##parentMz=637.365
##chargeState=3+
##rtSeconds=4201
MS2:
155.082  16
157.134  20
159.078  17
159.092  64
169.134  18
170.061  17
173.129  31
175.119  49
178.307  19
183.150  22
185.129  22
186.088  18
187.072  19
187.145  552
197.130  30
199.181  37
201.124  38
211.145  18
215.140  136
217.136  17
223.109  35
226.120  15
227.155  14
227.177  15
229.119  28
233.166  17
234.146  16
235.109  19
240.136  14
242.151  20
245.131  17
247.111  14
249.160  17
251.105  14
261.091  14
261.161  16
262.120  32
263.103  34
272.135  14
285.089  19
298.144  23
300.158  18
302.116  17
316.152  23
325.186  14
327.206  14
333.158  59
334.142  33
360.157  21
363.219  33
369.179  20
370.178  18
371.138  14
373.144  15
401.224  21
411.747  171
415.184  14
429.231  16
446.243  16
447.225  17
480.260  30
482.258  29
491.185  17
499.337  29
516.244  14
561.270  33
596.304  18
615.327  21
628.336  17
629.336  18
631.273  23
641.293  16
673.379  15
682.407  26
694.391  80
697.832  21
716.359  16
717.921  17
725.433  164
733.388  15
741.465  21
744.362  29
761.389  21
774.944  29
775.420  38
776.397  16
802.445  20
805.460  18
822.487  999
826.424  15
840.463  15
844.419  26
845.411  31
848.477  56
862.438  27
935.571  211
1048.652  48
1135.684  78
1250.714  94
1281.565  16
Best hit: TLFNALDSILPPERPVK (0.99)
Mods: none
Chemical formula: C88H144N22O25
Theoretical neutral mass: 1909.0673 Da
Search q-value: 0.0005
Neutral mass: 1909.073 Da
Peaks accounted for: 157.134: int(AL-CO), 173.129: int(SI-CO), 183.150: int(LP-CO), 185.129: int(AL), 186.088: int(NA), 187.145: a2, 197.130: b2-H2O, 199.181: int(IL-CO), 201.124: int(SI), 211.145: int(LP), 215.140: b2, 227.177: int(IL), 229.119: int(LD), 233.166: int(LF-CO), 261.161: int(LF), 262.120: int(FN), 300.158: int(ALD), 316.152: int(LDS), 333.158: int(FNA), 363.219: y6 2+, 411.747: y7 2+, 446.243: int(LFNA), 480.260: int(PPER), 499.337: y4, 682.407: y12 2+, 717.921: y13 2+, 725.433: y6, 774.944: y14 2+, 775.420: b14-H2O 2+, 805.460: y7-NH3, 822.487: y7, 844.419: b8-H2O, 845.411: b8-NH3, 848.477: y15 2+, 862.438: b8, 935.571: y8, 1048.652: y9, 1135.684: y10, 1250.714: y11

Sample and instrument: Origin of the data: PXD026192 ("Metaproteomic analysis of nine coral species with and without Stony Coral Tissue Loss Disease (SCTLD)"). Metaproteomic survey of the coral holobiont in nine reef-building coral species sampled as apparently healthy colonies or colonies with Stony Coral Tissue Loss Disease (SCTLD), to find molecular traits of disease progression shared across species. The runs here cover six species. Sample conditions: organism: Pseudodiploria clivosa; material: coral nubbin (tissue with skeleton). Digest: trypsin. Analysis was carried out on Orbitrap Fusion Lumos.